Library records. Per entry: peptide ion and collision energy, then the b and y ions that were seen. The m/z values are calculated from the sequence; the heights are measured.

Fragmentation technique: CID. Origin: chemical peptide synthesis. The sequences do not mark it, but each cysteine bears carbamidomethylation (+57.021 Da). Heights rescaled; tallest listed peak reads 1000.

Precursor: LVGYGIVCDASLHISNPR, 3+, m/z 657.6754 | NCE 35
213.160 = 30 <b2>, 237.127 = 1 <y4++>, 270.181 = 14 <b3>, 272.172 = 10 <y2>, 362.198 = 4 <y6++>
386.215 = 9 <y3>, 418.741 = 4 <y7++>, 433.245 = 28 <b4>, 462.257 = 26 <y8++>, 473.247 = 22 <y4>
490.266 = 15 <b5>, 497.775 = 28 <y9++>, 555.289 = 17 <y10++>, 586.331 = 13 <y5>, 603.350 = 39 <b6>
635.304 = 105 <y11++>, 684.838 = 229 <y12++>, 702.419 = 15 <b7>, 723.390 = 11 <y6>, 741.380 = 63 <y13++>
749.890 = 9 <b14++>, 769.891 = 344 <y14++>, 793.406 = 2 <b15++>, 836.474 = 12 <y7>, 850.427 = 9 <b16++>
851.422 = 61 <y15++>, 862.449 = 6 <b8>, 879.933 = 1000 <y16++>, 923.506 = 4 <y8>, 929.467 = 33 <y17++>
977.476 = 10 <b9>, 994.543 = 6 <y9>, 1048.513 = 4 <b10>, 1109.570 = 2 <y10>, 1135.545 = 2 <b11>
1248.629 = 1 <b12>, 1269.600 = 2 <y11>

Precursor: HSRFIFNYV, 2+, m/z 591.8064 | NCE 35
225.098 = 14 <b2>, 264.638 = 3 <b4++>, 281.150 = 55 <y2>, 321.180 = 53 <b5++>, 381.199 = 10 <b3>
394.714 = 38 <b6++>, 395.193 = 38 <y3>, 451.735 = 258 <b7++>, 528.268 = 29 <b4>, 533.267 = 1000 <b8++>
542.261 = 91 <y4>, 641.352 = 102 <b5>, 655.345 = 3 <y5>, 788.420 = 80 <b6>, 802.413 = 3 <y6>
902.463 = 106 <b7>, 958.515 = 26 <y7>, 1045.547 = 44 <y8>, 1065.526 = 7 <b8>

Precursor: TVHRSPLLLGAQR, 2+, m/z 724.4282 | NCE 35
303.178 = 25 <y2>, 329.206 = 9 <y6++>, 338.182 = 97 <b3>, 339.688 = 41 <b6++>, 374.215 = 24 <y3>
396.230 = 36 <b7++>, 431.236 = 96 <y4>, 434.274 = 11 <y8++>, 494.283 = 192 <b4>, 509.314 = 43 <b9++>
537.825 = 92 <b10++>, 544.320 = 122 <y5>, 555.841 = 107 <y10++>, 573.343 = 46 <b11++>, 581.315 = 97 <b5>
624.370 = 542 <y11++>, 637.372 = 92 <b12++>, 657.404 = 76 <y6>, 673.904 = 75 <y12++>, 678.368 = 56 <b6>
770.488 = 30 <y7>, 791.452 = 98 <b7>, 867.541 = 474 <y8>, 904.536 = 188 <b8>, 954.573 = 1000 <y9>
1017.620 = 195 <b9>, 1074.642 = 83 <b10>, 1110.674 = 15 <y10>, 1145.679 = 109 <b11>, 1247.733 = 30 <y11>
1273.738 = 246 <b12>

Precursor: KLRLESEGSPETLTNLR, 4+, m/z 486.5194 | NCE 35
144.605 = 1 <y2++>, 171.129 = 2 <b4+++>, 175.119 = 42 <y1>, 201.627 = 10 <y3++>, 214.143 = 5 <b5+++>
242.186 = 8 <b2>, 243.154 = 16 <b6+++>, 252.150 = 59 <y4++>, 256.189 = 6 <b4++>, 286.168 = 7 <b7+++>
288.203 = 70 <y2>, 305.175 = 1 <b8+++>, 308.692 = 113 <y5++>, 320.711 = 21 <b5++>, 334.186 = 38 <b9+++>
359.216 = 135 <y6++>, 364.227 = 38 <b6++>, 366.536 = 52 <b10+++>, 398.287 = 11 <b3>, 402.246 = 207 <y3>
409.551 = 179 <b11+++>, 423.738 = 16 <y7++>, 428.748 = 75 <b7++>, 443.233 = 233 <b12+++>, 457.259 = 32 <b8++>
472.264 = 101 <y8++>, 500.775 = 413 <b9++>, 503.294 = 1000 <y4>, 514.611 = 241 <b14+++>, 544.291 = 28 <y10++>
549.301 = 106 <b10++>, 552.625 = 49 <b15+++>, 605.658 = 220 <y16+++>, 608.812 = 55 <y11++>, 613.822 = 812 <b11++>
616.378 = 190 <y5>, 640.414 = 543 <b5>, 664.346 = 792 <b12++>, 717.425 = 74 <y6>, 720.888 = 92 <b13++>
727.446 = 5 <b6>, 771.412 = 16 <b14++>, 773.391 = 1 <y14++>, 828.434 = 26 <b15++>, 846.468 = 4 <y7>
851.442 = 2 <y15++>, 856.489 = 4 <b7>, 913.510 = 1 <b8>, 1000.542 = 3 <b9>

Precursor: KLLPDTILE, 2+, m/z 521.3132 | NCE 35
148.060 = 37 <y1>, 242.186 = 30 <b2>, 261.145 = 347 <y2>, 284.179 = 1 <b5++>, 334.703 = 4 <b6++>
355.270 = 726 <b3>, 374.229 = 23 <y3>, 391.245 = 53 <b7++>, 447.787 = 395 <b8++>, 452.323 = 19 <b4>
475.276 = 17 <y4>, 567.350 = 23 <b5>, 590.303 = 17 <y5>, 668.398 = 54 <b6>, 687.356 = 1000 <y6>
781.482 = 774 <b7>, 800.440 = 67 <y7>, 894.566 = 593 <b8>, 913.524 = 3 <y8>

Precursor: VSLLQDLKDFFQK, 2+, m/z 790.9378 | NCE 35
275.171 = 99 <y2>, 300.192 = 141 <b3>, 413.276 = 140 <b4>, 422.240 = 220 <y3>, 449.274 = 3 <b8++>
463.261 = 12 <y7++>, 506.787 = 20 <b9++>, 541.334 = 122 <b5>, 569.308 = 957 <y4>, 580.322 = 28 <b10++>
584.803 = 132 <y9++>, 641.346 = 788 <y10++>, 656.361 = 293 <b6>, 684.335 = 764 <y5>, 697.888 = 861 <y11++>
717.885 = 19 <b12++>, 741.404 = 597 <y12++>, 769.445 = 209 <b7>, 812.430 = 497 <y6>, 897.540 = 80 <b8>
925.514 = 718 <y7>, 1012.567 = 909 <b9>, 1040.541 = 1000 <y8>, 1159.636 = 365 <b10>, 1168.600 = 614 <y9>
1281.684 = 216 <y10>, 1306.704 = 358 <b11>, 1394.768 = 30 <y11>, 1434.763 = 266 <b12>, 1481.800 = 6 <y12>

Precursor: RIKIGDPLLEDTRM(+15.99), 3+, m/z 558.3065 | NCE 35
166.053 = 33 <y1>, 212.105 = 11 <y3++>, 256.189 = 11 <b4++>, 269.618 = 8 <y4++>, 270.192 = 73 <b2>
322.154 = 20 <y2>, 334.139 = 164 <y5++>, 342.214 = 478 <b6++>, 390.681 = 73 <y6++>, 390.740 = 73 <b7++>
398.287 = 82 <b3>, 423.202 = 675 <y3>, 447.223 = 606 <y7++>, 447.282 = 606 <b8++>, 495.750 = 1000 <y8++>
503.824 = 600 <b9++>, 511.371 = 120 <b4>, 538.229 = 309 <y4>, 553.263 = 1 <y9++>, 568.345 = 237 <b10++>
568.393 = 237 <b5>, 625.859 = 657 <b11++>, 667.272 = 832 <y5>, 676.383 = 27 <b12++>, 683.420 = 978 <b6>
702.364 = 26 <y12++>, 754.433 = 148 <b13++>, 758.906 = 17 <y13++>, 780.356 = 817 <y6>, 780.473 = 817 <b7>
893.440 = 128 <y7>, 893.557 = 128 <b8>, 990.492 = 287 <y8>, 1006.641 = 14 <b9>, 1105.519 = 1 <y9>
1162.541 = 1 <y10>, 1275.625 = 1 <y11>

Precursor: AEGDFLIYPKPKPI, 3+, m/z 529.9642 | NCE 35
179.128 = 1 <y3++>, 201.087 = 1000 <b2>, 227.655 = 14 <y4++>, 229.155 = 130 <y2>, 258.108 = 66 <b3>
291.702 = 7 <y5++>, 340.229 = 73 <y6++>, 357.250 = 6 <y3>, 373.135 = 146 <b4>, 421.760 = 699 <y7++>
454.302 = 63 <y4>, 478.302 = 240 <y8++>, 520.204 = 56 <b5>, 534.844 = 293 <y9++>, 567.795 = 46 <b10++>
582.397 = 22 <y5>, 608.379 = 806 <y10++>, 616.322 = 5 <b11++>, 633.288 = 62 <b6>, 665.892 = 321 <y11++>
679.450 = 260 <y6>, 680.369 = 111 <b12++>, 746.372 = 147 <b7>, 758.924 = 546 <y13++>, 842.513 = 228 <y7>
909.435 = 41 <b8>, 955.598 = 62 <y8>, 1006.488 = 1 <b9>, 1068.682 = 3 <y9>, 1134.583 = 1 <b10>

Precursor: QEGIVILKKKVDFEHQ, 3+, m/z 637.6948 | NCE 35
207.093 = 1 <y3++>, 258.108 = 53 <b2>, 284.135 = 131 <y2>, 315.130 = 15 <b3>, 338.140 = 5 <y5++>
413.178 = 33 <y3>, 428.214 = 54 <b4>, 441.276 = 11 <b8++>, 451.722 = 185 <y7++>, 505.324 = 24 <b9++>
515.769 = 172 <y8++>, 527.282 = 15 <b5>, 560.246 = 522 <y4>, 569.371 = 25 <b10++>, 579.817 = 84 <y9++>
618.906 = 50 <b11++>, 636.359 = 23 <y10++>, 640.366 = 1 <b6>, 675.273 = 163 <y5>, 676.419 = 160 <b12++>
692.901 = 525 <y11++>, 742.435 = 1000 <y12++>, 749.953 = 23 <b13++>, 753.451 = 15 <b7>, 774.342 = 276 <y6>
798.977 = 36 <y13++>, 814.475 = 69 <b14++>, 827.488 = 883 <y14++>, 881.545 = 36 <b8>, 883.004 = 425 <b15++>
892.009 = 126 <y15++>, 902.437 = 207 <y7>, 1009.640 = 11 <b9>, 1030.532 = 78 <y8>, 1137.735 = 1 <b10>
1158.627 = 7 <y9>, 1271.711 = 1 <y10>

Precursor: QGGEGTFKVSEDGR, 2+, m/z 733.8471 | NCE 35
232.140 = 920 <y2>, 243.109 = 12 <b3>, 347.167 = 266 <y3>, 372.151 = 76 <b4>, 403.196 = 12 <b8++>
429.173 = 16 <b5>, 452.730 = 19 <b9++>, 469.241 = 50 <y8++>, 476.210 = 117 <y4>, 496.246 = 85 <b10++>
530.221 = 33 <b6>, 548.275 = 320 <y10++>, 560.767 = 25 <b11++>, 563.242 = 1000 <y5>, 618.281 = 38 <b12++>
641.307 = 358 <y12++>, 646.791 = 39 <b13++>, 662.310 = 778 <y6>, 669.818 = 406 <y13++>, 677.289 = 81 <b7>
790.405 = 408 <y7>, 805.384 = 62 <b8>, 904.452 = 134 <b9>, 937.474 = 393 <y8>, 991.484 = 23 <b10>
1038.521 = 117 <y9>, 1095.543 = 360 <y10>, 1120.527 = 113 <b11>, 1224.585 = 31 <y11>, 1235.554 = 555 <b12>
1281.607 = 47 <y12>, 1292.575 = 22 <b13>, 1338.628 = 17 <y13>

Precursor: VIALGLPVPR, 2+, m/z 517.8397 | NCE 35
175.119 = 6 <y1>, 213.160 = 134 <b2>, 272.172 = 115 <y2>, 284.197 = 186 <b3>, 291.192 = 1 <y5++>
371.240 = 20 <y3>, 376.245 = 5 <y7++>, 397.281 = 262 <b4>, 411.763 = 62 <y8++>, 454.302 = 199 <b5>
468.293 = 1000 <y4>, 468.305 = 1000 <y9++>, 567.386 = 719 <b6>, 581.377 = 147 <y5>, 638.398 = 603 <y6>
664.439 = 11 <b7>, 751.482 = 131 <y7>, 763.508 = 112 <b8>, 822.520 = 369 <y8>, 860.560 = 5 <b9>

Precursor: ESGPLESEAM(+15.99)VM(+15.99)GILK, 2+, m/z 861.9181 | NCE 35
260.197 = 52 <y2>, 274.103 = 1 <b3>, 371.156 = 1 <b4>, 373.281 = 10 <y3>, 430.302 = 132 <y4>
484.240 = 38 <b5>, 577.338 = 228 <y5>, 613.283 = 103 <b6>, 620.302 = 7 <y11++>, 676.406 = 157 <y6>
700.315 = 26 <b7>, 725.370 = 237 <y13++>, 753.881 = 458 <y14++>, 797.397 = 62 <y15++>, 823.442 = 194 <y7>
894.479 = 346 <y8>, 900.395 = 54 <b9>, 1023.521 = 210 <y9>, 1047.430 = 61 <b10>, 1110.553 = 1000 <y10>
1146.498 = 54 <b11>, 1239.596 = 277 <y11>, 1293.534 = 53 <b12>, 1350.555 = 7 <b13>, 1352.680 = 13 <y12>
1449.733 = 4 <y13>, 1463.639 = 95 <b14>, 1506.754 = 3 <y14>, 1576.723 = 45 <b15>

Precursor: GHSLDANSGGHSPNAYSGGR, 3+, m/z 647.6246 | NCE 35
195.088 = 71 <b2>, 232.140 = 1 <y2>, 282.120 = 25 <b3>, 289.162 = 7 <y3>, 348.159 = 1 <b7++>
376.194 = 16 <y4>, 395.204 = 11 <b4>, 411.199 = 16 <y8++>, 420.186 = 2 <b9++>, 454.715 = 20 <y9++>
510.231 = 33 <b5>, 517.226 = 55 <b11++>, 523.244 = 19 <y10++>, 539.257 = 30 <y5>, 551.755 = 143 <y11++>
560.742 = 123 <b12++>, 580.266 = 29 <y12++>, 581.268 = 21 <b6>, 609.268 = 3 <b13++>, 610.294 = 16 <y6>
666.290 = 3 <b14++>, 680.803 = 32 <y14++>, 695.311 = 9 <b7>, 701.808 = 10 <b15++>, 716.322 = 172 <y15++>
724.337 = 10 <y7>, 773.835 = 117 <y16++>, 782.343 = 9 <b8>, 783.340 = 8 <b16++>, 821.390 = 394 <y8>
839.364 = 39 <b9>, 873.893 = 1000 <y18++>, 896.386 = 21 <b10>, 908.422 = 125 <y9>, 1033.445 = 5 <b11>
1045.481 = 6 <y10>, 1102.502 = 13 <y11>, 1120.477 = 8 <b12>, 1159.524 = 7 <y12>, 1217.529 = 1 <b13>
1246.556 = 5 <y13>, 1360.599 = 1 <y14>

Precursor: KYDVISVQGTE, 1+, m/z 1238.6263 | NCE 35
407.193 = 38 <b3>, 434.188 = 31 <y4>, 506.261 = 60 <b4>, 533.257 = 18 <y5>, 619.345 = 441 <b5>
620.289 = 51 <y6>, 706.377 = 173 <b6>, 733.373 = 87 <y7>, 805.445 = 1000 <b7>, 832.441 = 60 <y8>
933.504 = 793 <b8>, 947.468 = 15 <y9>, 990.525 = 260 <b9>, 1091.573 = 716 <b10>, 1110.531 = 69 <y10>